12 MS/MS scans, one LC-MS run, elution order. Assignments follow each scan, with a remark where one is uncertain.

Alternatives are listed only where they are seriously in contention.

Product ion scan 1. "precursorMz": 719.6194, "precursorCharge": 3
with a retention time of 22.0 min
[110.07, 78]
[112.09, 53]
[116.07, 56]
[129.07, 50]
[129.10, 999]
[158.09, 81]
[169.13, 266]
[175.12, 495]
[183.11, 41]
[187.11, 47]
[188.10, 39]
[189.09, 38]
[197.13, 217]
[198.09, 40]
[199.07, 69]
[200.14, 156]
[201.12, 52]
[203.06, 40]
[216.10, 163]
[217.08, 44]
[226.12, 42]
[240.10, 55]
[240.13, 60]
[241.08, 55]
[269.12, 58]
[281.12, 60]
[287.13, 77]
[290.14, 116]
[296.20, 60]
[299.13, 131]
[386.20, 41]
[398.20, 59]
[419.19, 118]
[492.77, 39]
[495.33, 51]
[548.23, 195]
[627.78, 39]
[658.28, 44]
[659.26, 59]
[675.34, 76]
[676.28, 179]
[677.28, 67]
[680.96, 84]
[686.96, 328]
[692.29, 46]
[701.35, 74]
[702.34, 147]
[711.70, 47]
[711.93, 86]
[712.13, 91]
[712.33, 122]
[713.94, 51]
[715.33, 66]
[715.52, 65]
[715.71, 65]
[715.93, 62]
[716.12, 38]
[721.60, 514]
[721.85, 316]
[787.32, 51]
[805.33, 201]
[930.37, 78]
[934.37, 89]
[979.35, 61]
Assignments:
* 112.09 = R-NH3 immonium
* 158.09 = y1-NH3+
* 175.12 = y1+
* 183.11 = b2-NH3+
* 200.14 = b2+
* 290.14 = y2+
* 296.20 = int(PVV)
* 419.19 = y3+
* 495.33 = b5+
* 548.23 = y4+
* 627.78 = b12-H3PO4++
* 658.28 = y5-H2O+
* 659.26 = y5-NH3+
* 676.28 = y5+
* 686.96 = p-H3PO4+++
* 692.29 = b13-H3PO4++
* 713.94 = p-NH3+++
* 787.32 = y6-H2O+
* 805.33 = y6+
* 930.37 = y16-H3PO4++
* 934.37 = y7+
* 979.35 = y16++
Proposed peptides: {"AKPVVSDDDS[+79.9663]EEEQEEDR": "weak", "AKPVVS[+79.9663]DDDSEEEQEEDR": "very weak"}
The site of the modification is ambiguous.

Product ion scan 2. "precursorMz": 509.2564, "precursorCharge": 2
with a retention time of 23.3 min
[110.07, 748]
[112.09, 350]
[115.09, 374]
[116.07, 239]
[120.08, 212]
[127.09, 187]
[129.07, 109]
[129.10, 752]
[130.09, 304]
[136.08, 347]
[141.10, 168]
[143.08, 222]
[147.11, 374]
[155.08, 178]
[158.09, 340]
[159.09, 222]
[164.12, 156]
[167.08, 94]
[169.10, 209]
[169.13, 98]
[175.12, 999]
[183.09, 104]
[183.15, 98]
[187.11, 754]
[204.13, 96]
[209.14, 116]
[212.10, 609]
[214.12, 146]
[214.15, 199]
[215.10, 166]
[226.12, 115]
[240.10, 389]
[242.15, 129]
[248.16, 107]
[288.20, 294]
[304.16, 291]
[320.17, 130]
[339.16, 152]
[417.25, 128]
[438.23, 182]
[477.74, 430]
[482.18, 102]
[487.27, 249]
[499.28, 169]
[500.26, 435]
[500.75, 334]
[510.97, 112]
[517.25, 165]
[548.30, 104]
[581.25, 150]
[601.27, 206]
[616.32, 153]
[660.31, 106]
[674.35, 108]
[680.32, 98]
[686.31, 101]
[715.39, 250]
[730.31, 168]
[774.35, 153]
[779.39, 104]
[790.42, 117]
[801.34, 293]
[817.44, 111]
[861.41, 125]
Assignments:
* 112.09 = R-NH3 immonium
* 136.08 = Y immonium
* 158.09 = y1-NH3+
* 175.12 = y1+
* 288.20 = y2+
* 320.17 = b2+
* 417.25 = y3+
* 500.75 = p-NH3++
* 601.27 = b5+
* 730.31 = b6+
* 861.41 = y7+
Proposed peptides: {"RYSPD[-18.0106]ELR": "weak", "RYS[-18.0106]PDELR": "very weak"}
The site of the modification is ambiguous.

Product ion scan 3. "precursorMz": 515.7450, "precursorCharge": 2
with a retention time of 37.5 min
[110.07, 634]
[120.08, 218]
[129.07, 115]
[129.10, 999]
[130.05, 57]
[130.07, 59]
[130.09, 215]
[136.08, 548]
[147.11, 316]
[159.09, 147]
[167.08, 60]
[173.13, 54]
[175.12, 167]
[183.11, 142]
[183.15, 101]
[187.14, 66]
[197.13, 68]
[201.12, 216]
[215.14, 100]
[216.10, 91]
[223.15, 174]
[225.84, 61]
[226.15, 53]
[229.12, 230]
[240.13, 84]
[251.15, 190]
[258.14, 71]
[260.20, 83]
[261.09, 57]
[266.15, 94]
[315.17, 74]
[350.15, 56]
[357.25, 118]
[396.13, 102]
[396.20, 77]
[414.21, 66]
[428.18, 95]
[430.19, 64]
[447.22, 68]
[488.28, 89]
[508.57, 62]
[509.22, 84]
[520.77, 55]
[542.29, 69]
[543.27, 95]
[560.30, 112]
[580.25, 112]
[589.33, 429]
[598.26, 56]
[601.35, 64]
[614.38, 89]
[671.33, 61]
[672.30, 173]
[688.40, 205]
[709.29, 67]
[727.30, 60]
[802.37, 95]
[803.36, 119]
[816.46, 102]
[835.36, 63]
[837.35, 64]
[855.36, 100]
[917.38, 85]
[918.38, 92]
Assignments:
* 129.10 = y1-H2O+
* 130.09 = y1-NH3+
* 147.11 = y1+
* 201.12 = a2+
* 229.12 = b2+
* 258.14 = y2-NH3+
* 315.17 = y3-NH3+
* 430.19 = y4-NH3+
* 447.22 = y4+
* 542.29 = y5-H2O+
* 560.30 = y5+
* 671.33 = y6+
* 802.37 = y7+
Proposed peptides: {"LDME[-18.0106]IDGQK": "strong"}
Modified residues: dehydration on E4
Elemental formula: C43H71N11O16S
Precursor error: -4.5 ppm

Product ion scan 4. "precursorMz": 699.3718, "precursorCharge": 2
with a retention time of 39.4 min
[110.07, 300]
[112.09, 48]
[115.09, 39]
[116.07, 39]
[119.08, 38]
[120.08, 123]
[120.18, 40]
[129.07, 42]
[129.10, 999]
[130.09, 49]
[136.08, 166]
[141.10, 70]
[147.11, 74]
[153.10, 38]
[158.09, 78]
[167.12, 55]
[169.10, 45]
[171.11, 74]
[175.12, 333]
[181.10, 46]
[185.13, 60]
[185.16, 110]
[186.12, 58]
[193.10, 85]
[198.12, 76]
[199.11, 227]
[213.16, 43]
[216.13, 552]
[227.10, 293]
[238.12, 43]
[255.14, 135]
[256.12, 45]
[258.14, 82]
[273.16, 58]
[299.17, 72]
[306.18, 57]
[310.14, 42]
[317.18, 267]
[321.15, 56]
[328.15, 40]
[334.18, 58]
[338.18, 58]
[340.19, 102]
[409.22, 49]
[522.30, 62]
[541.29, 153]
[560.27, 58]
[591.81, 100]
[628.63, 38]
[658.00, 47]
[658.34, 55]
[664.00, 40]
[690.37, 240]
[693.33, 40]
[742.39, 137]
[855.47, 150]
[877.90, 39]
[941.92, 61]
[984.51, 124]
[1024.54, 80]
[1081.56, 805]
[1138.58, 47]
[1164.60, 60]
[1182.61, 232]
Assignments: none
Proposed peptides: no reliable match

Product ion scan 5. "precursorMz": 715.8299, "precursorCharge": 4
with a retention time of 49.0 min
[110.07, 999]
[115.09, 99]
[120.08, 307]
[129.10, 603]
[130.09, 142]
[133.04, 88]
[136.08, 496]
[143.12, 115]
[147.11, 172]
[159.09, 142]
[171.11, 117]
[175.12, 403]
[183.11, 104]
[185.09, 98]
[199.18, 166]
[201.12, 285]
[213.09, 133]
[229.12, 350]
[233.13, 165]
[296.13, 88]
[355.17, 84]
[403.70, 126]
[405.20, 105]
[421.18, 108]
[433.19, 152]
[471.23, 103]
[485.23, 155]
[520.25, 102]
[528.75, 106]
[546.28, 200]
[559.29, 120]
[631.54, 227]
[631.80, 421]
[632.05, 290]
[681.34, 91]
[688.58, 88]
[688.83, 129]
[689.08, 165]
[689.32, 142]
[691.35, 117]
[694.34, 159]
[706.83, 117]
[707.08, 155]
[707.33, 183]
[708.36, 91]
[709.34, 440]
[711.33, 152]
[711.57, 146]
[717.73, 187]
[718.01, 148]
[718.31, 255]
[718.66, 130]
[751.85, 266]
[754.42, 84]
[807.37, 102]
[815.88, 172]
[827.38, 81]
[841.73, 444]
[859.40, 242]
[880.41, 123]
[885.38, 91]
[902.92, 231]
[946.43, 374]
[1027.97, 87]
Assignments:
* 110.07 = H immonium
* 136.08 = Y immonium
* 159.09 = W immonium
* 175.12 = y1+
* 296.13 = b3+
* 355.17 = b6++
* 403.70 = b7++
* 405.20 = a4+
* 433.19 = b4+
* 485.23 = b8++
* 528.75 = b9++
* 546.28 = b5+
* 681.34 = a6+
* 694.34 = y10++
* 709.34 = b6+
* 711.33 = p-H2O++++
* 711.57 = p-NH3++++
* 751.85 = y11++
* 807.37 = y12-NH3++
* 815.88 = y12++
* 859.40 = y13++
* 902.92 = y14++
* 946.43 = y15++
* 1027.97 = y16++
Proposed peptides: {"ASHHIYPYSSSQDDEEWLRPVM[+57.0215]R": "very weak", "ASHHIYPYSSSQDDE[+57.0215]EWLRPVMR": "very weak", "ASHHIYPYSSSQDDEE[+57.0215]WLRPVMR": "very weak", "ASHHIYPYSSSQDD[+57.0215]EEWLRPVMR": "very weak"}
The site of the modification is ambiguous.

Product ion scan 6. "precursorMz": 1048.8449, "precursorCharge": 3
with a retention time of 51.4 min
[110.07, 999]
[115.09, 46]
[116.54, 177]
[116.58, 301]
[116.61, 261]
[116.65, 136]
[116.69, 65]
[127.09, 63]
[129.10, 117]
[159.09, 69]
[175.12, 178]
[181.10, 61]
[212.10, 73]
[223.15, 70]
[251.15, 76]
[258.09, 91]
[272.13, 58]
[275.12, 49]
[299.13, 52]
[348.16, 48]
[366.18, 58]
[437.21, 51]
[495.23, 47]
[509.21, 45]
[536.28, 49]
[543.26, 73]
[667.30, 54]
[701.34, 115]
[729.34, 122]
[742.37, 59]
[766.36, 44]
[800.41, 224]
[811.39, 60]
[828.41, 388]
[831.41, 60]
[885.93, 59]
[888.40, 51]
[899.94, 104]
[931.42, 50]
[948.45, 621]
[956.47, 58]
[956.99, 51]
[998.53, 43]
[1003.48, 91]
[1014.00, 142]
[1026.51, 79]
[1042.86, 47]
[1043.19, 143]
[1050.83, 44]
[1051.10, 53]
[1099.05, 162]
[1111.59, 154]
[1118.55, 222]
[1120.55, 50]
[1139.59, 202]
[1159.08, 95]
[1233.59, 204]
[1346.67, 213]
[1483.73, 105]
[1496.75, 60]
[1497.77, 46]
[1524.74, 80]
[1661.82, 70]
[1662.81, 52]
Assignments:
* 110.07 = H immonium
* 159.09 = W immonium
* 175.12 = y1+
* 212.10 = int(PN)
* 223.15 = int(HL-CO)
* 251.15 = int(HL)
* 258.09 = int(PC[+57.0215])
* 272.13 = b4++
* 275.12 = int(HH)
* 299.13 = int(PNS)
* 366.18 = int(HLD)
* 437.21 = int(HLDA)
* 543.26 = b4+
* 701.34 = a5+
* 729.34 = b5+
* 742.37 = y13++
* 800.41 = a6+
* 811.39 = b6-NH3+
* 828.41 = b6+
* 831.41 = b14++
* 899.94 = b15++
* 931.42 = y8-NH3+
* 948.45 = y8+
* 956.47 = b16++
* 1003.48 = y18++
* 1014.00 = b17++
* 1026.51 = b8+
* 1042.86 = p-H2O+++
* 1043.19 = p-NH3+++
* 1099.05 = b19++
* 1111.59 = a9+
* 1118.55 = y10+
* 1139.59 = b9+
* 1159.08 = y21++
* 1233.59 = y11+
* 1346.67 = y12+
* 1483.73 = y13+
* 1496.75 = a13+
* 1524.74 = b13+
* 1661.82 = b14+
Proposed peptides: {"[+57.0215]-RNSQWVPTLPNSSHHLDAVPC[+57.0215]STTINR": "very weak"}

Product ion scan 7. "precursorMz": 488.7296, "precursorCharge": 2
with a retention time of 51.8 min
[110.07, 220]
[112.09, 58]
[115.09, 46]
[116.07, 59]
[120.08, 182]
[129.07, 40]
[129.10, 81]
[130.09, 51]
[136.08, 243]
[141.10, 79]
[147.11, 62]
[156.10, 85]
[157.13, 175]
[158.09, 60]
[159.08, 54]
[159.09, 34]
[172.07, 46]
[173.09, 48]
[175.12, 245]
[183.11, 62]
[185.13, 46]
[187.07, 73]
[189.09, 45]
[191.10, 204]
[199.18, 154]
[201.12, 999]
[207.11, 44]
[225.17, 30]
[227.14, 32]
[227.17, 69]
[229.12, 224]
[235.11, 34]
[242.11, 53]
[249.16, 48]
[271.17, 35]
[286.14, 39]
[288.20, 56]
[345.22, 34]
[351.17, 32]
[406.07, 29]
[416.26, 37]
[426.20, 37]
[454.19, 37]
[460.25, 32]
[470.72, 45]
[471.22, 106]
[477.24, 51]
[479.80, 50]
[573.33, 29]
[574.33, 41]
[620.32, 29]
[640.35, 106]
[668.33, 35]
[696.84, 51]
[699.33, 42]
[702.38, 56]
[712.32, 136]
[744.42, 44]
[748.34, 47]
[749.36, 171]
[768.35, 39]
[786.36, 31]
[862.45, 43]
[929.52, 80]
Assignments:
* 173.09 = y2-H2O+
* 191.10 = y2+
* 201.12 = a2+
* 229.12 = b2+
* 286.14 = b3+
* 454.19 = b5-H2O+
* 699.33 = b7+
* 748.34 = y8+
* 768.35 = b8-H2O+
* 786.36 = b8+
Proposed peptides: {"DIGEGNLSTA": "weak"}

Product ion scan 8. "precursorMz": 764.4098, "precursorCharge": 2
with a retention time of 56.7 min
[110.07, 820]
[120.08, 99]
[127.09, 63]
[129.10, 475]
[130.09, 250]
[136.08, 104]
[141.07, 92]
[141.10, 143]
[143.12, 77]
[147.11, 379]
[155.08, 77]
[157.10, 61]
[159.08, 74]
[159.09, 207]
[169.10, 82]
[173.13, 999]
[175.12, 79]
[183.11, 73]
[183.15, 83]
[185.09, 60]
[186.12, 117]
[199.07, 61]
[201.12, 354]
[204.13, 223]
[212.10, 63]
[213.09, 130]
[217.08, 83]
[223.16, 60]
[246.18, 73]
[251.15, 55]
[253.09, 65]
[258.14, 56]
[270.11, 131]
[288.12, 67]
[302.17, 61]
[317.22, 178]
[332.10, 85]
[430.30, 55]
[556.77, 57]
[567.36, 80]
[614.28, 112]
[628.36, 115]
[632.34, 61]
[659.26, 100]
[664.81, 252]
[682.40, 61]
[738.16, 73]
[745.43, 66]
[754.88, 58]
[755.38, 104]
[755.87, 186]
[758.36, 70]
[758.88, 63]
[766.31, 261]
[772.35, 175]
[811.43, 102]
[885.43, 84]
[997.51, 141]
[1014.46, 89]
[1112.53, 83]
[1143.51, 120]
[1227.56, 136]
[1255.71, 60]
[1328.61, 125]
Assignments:
* 129.10 = y1-H2O+
* 130.09 = y1-NH3+
* 141.07 = b2-H2O+
* 147.11 = y1+
* 159.08 = b2+
* 159.09 = W immonium
* 186.12 = y2-H2O+
* 204.13 = y2+
* 317.22 = y3+
* 628.36 = y10++
* 632.34 = y5+
* 745.43 = y6+
* 1255.71 = y10+
Proposed peptides: {"ASNPDLK[+57.0215]LWEIGK": "weak", "ASNPD[+57.0215]LKLWEIGK": "very weak"}
The site of the modification is ambiguous.

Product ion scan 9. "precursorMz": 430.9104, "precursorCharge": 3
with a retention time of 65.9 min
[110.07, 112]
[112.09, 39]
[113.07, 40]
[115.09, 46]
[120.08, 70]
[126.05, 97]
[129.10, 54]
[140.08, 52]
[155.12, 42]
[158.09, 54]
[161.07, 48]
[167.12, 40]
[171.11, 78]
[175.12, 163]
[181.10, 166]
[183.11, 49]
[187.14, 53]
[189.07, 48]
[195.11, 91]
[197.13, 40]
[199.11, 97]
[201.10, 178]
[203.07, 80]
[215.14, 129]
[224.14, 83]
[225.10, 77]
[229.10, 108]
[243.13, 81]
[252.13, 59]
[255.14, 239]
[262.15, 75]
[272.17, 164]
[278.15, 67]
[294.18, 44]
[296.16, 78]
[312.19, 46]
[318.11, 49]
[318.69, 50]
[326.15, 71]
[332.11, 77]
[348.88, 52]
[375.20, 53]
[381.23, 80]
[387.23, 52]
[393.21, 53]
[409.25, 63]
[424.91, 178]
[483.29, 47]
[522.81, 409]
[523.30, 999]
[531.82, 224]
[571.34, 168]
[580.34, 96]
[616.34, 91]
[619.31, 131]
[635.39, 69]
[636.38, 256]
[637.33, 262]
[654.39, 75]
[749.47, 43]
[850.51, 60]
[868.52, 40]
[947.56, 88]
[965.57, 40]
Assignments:
* 112.09 = R-NH3 immonium
* 155.12 = int(T[-18.0106]V-CO)
* 158.09 = y1-NH3+
* 167.12 = int(PP-CO)
* 171.11 = int(PT-CO)
* 175.12 = y1+
* 181.10 = int(PT-H2O)
* 183.11 = int(T[-18.0106]V)
* 187.14 = int(TI-CO)
* 195.11 = int(PP)
* 197.13 = int(VP)
* 199.11 = int(PT)
* 201.10 = a2+
* 215.14 = int(TI)
* 229.10 = b2+
* 255.14 = y2-NH3+
* 262.15 = y5-H2O++
* 272.17 = y2+
* 278.15 = int(PPT-H2O)
* 294.18 = int(PTI-H2O)
* 296.16 = int(PPT)
* 312.19 = int(PTI)
* 318.69 = y6-H2O++
* 326.15 = b3+
* 387.23 = y11+++
* 393.21 = int(PPPT)
* 409.25 = int(PPTI)
* 424.91 = p-H2O+++
* 483.29 = y9++
* 522.81 = y10-H2O++
* 523.30 = y5-H2O+
* 531.82 = y10++
* 571.34 = y11-H2O++
* 580.34 = y11++
* 636.38 = y6-H2O+
* 637.33 = b6+
* 654.39 = y6+
* 749.47 = y7-H2O+
* 850.51 = y8-H2O+
* 868.52 = y8+
* 947.56 = y9-H2O+
* 965.57 = y9+
Proposed peptides: {"MPPPTILST[-18.0106]VPR": "weak", "MPPPTILS[-18.0106]TVPR": "weak"}
The site of the modification is ambiguous.

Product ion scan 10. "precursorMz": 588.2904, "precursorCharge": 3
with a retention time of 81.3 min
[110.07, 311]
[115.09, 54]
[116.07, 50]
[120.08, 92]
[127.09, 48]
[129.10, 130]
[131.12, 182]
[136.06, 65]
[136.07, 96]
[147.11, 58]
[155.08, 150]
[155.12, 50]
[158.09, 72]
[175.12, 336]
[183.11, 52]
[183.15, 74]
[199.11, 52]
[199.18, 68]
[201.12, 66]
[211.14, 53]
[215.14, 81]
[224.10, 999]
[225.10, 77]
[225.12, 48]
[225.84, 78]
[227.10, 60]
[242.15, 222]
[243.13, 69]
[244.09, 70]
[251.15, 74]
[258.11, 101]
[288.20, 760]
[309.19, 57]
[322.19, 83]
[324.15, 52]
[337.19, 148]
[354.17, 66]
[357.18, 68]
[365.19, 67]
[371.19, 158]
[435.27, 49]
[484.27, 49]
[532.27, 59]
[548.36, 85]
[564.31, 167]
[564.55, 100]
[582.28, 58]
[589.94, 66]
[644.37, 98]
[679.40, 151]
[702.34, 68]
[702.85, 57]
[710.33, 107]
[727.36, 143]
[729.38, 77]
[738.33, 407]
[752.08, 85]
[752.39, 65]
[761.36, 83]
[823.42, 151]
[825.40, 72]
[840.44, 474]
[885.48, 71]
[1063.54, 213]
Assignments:
* 158.09 = y1-NH3+
* 175.12 = y1+
* 225.12 = b2-NH3+
* 242.15 = b2+
* 288.20 = y2+
* 354.17 = b3-NH3+
* 357.18 = int(LEN)
* 371.19 = b3+
* 484.27 = b4+
* 710.33 = b6-NH3+
* 727.36 = b6+
* 761.36 = y14++
* 823.42 = b7-NH3+
* 840.44 = b7+
* 1063.54 = b10-H2O+
Proposed peptides: {"IQELENLPGSLAGDLR with a calcium ion in place of two protons (+37.947 Da) (unlocalised)": "strong"}

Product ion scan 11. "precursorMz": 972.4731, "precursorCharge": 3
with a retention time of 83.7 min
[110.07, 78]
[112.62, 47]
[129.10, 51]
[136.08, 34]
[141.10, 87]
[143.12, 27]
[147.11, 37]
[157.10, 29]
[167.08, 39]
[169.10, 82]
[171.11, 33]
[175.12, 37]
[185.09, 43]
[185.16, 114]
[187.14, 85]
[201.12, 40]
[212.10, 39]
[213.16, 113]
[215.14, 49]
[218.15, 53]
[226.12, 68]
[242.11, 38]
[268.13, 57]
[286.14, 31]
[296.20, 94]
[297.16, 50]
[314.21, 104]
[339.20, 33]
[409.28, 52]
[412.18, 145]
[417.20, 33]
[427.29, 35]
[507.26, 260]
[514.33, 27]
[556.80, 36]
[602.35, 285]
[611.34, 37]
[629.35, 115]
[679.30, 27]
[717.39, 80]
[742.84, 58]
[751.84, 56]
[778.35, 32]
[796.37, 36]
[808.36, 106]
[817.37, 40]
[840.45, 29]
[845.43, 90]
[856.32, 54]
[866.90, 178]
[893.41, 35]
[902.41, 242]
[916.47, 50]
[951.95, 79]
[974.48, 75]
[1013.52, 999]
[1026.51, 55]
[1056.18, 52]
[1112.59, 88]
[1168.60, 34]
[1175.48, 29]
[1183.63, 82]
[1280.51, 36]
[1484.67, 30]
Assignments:
* 129.10 = y1-H2O+
* 141.10 = int(PA-CO)
* 143.12 = int(VA-CO)
* 147.11 = y1+
* 157.10 = int(PS-CO)
* 167.08 = int(PS-H2O)
* 169.10 = int(PA)
* 171.11 = int(VA)
* 185.09 = int(PS)
* 185.16 = a2+
* 187.14 = int(TI-CO)
* 201.12 = y2-NH3+
* 212.10 = int(PN)
* 213.16 = b2+
* 215.14 = int(TI)
* 218.15 = y2+
* 226.12 = int(PAG)
* 268.13 = int(PST-H2O)
* 286.14 = int(PST)
* 296.20 = b3-H2O+
* 297.16 = int(PAGA)
* 314.21 = b3+
* 339.20 = int(AVPA)
* 409.28 = b4-H2O+
* 412.18 = int(PAGAD)
* 417.20 = int(TISD)
* 427.29 = b4+
* 507.26 = y11++
* 514.33 = b5+
* 556.80 = y12++
* 602.35 = y6+
* 629.35 = b6+
* 840.45 = b8+
* 845.43 = y9+
* 916.47 = y10+
* 1013.52 = y11+
* 1026.51 = b10+
* 1112.59 = y12+
* 1183.63 = y13+
* 1484.67 = b15-H2O+
Proposed peptides: {"IVTISDPNN[+0.9840]AGC[+57.0215]SATMVAVPAGADPSTVAK": "moderate", "IVTISDPN[+0.9840]NAGC[+57.0215]SATMVAVPAGADPSTVAK": "very weak"}
The site of the modification is ambiguous.

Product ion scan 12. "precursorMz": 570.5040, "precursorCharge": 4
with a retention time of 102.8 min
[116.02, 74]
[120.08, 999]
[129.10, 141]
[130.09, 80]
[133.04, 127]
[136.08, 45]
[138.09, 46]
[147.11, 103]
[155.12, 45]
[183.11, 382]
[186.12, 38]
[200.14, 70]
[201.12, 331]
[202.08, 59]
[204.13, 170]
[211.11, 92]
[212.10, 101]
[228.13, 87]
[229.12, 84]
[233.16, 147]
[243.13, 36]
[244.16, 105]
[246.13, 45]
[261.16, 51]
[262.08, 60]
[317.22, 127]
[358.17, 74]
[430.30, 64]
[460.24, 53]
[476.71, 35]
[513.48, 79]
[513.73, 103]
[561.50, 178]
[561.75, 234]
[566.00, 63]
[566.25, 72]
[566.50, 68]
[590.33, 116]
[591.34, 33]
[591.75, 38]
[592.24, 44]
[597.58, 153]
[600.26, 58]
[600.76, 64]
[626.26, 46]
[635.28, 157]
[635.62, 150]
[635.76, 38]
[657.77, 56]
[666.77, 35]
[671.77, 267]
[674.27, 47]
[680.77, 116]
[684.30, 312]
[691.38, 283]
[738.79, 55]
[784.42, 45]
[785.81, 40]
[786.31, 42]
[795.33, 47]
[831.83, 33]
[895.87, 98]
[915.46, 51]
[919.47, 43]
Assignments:
* 120.08 = F immonium
* 129.10 = y1-H2O+
* 130.09 = y1-NH3+
* 133.04 = C(cam) immonium
* 147.11 = y1+
* 186.12 = y2-H2O+
* 200.14 = int(NL-CO)
* 201.12 = a2+
* 202.08 = int(SN)
* 204.13 = y2+
* 211.11 = b2-H2O+
* 228.13 = int(NL)
* 229.12 = b2+
* 233.16 = int(FL-CO)
* 243.13 = int(LE)
* 261.16 = int(FL)
* 262.08 = int(TC[+57.0215])
* 317.22 = y3+
* 358.17 = b3-H2O+
* 430.30 = y4+
* 460.24 = y8++
* 513.48 = y17++++
* 513.73 = y17++++ isotope
* 566.00 = p-H2O++++
* 566.25 = p-NH3++++
* 566.50 = p-NH3++++ isotope
* 590.33 = y5+
* 691.38 = y6+
* 738.79 = y12++
* 795.33 = y13++
* 895.87 = y15++
* 919.47 = y8+
Proposed peptides: {"EVFLSNLEETC[+57.0215]PMTC[+57.0215]ILGK with a calcium ion in place of two protons (+37.947 Da); the site is not settled": "strong"}

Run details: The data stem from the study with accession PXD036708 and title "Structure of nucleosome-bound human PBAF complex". The sample was obtained from Homo sapiens. Experimental condition: strain: Expi293F; material: purified recombinant PBAF complex bound to acetylated nucleosome; treatment: DSS cross-linking with ADP-BeF3. Digested with trypsin. Measured on Q Exactive (HCD).